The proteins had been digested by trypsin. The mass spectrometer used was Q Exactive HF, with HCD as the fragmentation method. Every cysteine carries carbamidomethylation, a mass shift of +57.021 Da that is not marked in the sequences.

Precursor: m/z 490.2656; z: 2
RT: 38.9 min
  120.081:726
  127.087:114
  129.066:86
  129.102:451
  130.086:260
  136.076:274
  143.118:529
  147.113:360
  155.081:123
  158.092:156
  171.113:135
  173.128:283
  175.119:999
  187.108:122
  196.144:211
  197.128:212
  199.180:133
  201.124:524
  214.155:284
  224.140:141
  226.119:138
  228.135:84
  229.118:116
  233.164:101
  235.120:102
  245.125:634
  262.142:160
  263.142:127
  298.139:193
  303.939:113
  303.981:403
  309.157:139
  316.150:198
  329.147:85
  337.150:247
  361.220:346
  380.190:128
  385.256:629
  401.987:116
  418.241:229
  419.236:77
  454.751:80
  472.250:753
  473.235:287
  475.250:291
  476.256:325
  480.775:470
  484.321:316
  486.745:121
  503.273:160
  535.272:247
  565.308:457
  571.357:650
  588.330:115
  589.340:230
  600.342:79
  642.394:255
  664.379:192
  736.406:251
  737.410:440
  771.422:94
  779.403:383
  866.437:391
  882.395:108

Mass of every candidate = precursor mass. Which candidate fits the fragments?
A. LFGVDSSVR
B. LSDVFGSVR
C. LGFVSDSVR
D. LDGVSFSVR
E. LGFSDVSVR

Answer: B
Totals of matched b and y ions: 3 for A, 9 for B, 4 for C, 4 for D and 4 for E.

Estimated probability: 99%
Peak assignments:
120.081 → imm. F
158.092 → y1-NH3
173.128 → a2
175.119 → y1
201.124 → b2
298.139 → b3-H2O
316.150 → b3
361.220 → y3
418.241 → y4
565.308 → y5
664.379 → y6
779.403 → y7
866.437 → y8